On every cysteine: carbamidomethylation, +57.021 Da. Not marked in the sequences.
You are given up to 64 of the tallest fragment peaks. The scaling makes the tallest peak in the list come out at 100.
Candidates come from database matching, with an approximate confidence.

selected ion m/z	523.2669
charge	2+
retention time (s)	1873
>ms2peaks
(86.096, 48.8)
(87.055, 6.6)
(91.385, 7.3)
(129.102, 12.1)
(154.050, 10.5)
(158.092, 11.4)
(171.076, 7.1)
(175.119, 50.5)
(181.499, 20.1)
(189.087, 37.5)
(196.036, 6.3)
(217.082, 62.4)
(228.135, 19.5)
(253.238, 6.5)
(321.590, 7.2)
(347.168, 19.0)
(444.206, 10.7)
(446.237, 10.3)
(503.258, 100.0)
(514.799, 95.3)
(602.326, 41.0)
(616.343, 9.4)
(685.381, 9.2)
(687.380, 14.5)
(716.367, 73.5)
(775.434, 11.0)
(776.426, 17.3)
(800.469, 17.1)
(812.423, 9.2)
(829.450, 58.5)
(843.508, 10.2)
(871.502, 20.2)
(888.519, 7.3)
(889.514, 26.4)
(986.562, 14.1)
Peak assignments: 175.119 (y1) | 347.168 (y3) | 446.237 (y4) | 503.258 (y5) | 602.326 (y6) | 716.367 (y7) | 829.450 (y8) | 217.082 (b2) | 444.206 (b4) | 158.092 (y1-NH3) | 812.423 (y8-NH3) | 189.087 (a2) | 228.135 (int(LN)) | 86.096 (L/I immonium) | 87.055 (N immonium)
Sequences that fit: {"SELNVGVGDR": 0.99}
Modified residues: none; Elemental formula: C42H72N14O17; Error: -0.7 ppm; Share of listed intensity explained: 63%; Cleavages seen: 7 of 9; Protein: Zinc finger, C3HC4 type (RING finger) domain-containing protein (TGME49_223880, S8F0B3); Location: 542-551; Species: Toxoplasma gondii; Neutral mass: 1044.519 Da

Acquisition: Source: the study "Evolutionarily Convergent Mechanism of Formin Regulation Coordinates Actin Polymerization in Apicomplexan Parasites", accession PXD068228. organism=Toxoplasma gondii ME49. Experimental condition: strain: ME49; extract: in-gel tryptic digest. enzyme=trypsin. The instrument in this experiment was Orbitrap Eclipse.